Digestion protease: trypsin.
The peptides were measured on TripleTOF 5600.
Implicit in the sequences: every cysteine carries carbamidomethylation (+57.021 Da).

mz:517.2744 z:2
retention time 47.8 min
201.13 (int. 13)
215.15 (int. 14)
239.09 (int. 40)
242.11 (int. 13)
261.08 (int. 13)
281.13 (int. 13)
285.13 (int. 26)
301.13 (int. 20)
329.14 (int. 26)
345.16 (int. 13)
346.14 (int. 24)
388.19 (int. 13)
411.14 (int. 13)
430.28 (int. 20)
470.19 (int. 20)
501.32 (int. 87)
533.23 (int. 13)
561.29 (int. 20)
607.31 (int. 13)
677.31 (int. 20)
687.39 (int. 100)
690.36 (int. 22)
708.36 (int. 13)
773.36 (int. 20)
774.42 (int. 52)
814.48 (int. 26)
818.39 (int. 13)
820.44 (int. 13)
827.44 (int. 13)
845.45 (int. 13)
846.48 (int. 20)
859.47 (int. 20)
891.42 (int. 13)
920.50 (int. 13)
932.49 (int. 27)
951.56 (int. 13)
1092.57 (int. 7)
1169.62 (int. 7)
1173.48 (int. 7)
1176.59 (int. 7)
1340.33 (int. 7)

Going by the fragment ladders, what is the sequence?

Given a precursor m/z of 517.2744 and a charge of 2+, the neutral mass equals 1032.534 Da.

y-ion ladder, read starting at the C-terminus, from H2O plus a proton (19.018):
y? 430.28: +411.26 = an unassigned stretch
y? 501.32: +71.04 = A
y? 687.39: +186.07 = W
y? 774.42: +87.03 = S
y? 845.45: +71.03 = A
y? 932.49: +87.04 = S
Gap between the last y ion and the whole peptide (MH+): 101.05 = T

The steps fix TSASWA[411.26], where a mass stands for residues that they leave open.

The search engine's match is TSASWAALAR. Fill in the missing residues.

Gap 411.26 -> ALAR (411.259)
Total: 1032.535 Da calculated, 1032.534 Da from the precursor.

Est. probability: 0.99
Explained peaks:
- b3-H2O+, 242.11
- b4-H2O+, 329.14
- y4+, 430.28
- y5+, 501.32
- b5+, 533.23
- y6+, 687.39
- y7+, 774.42
- y8-H2O+, 827.44
- y8+, 845.45
- y9+, 932.49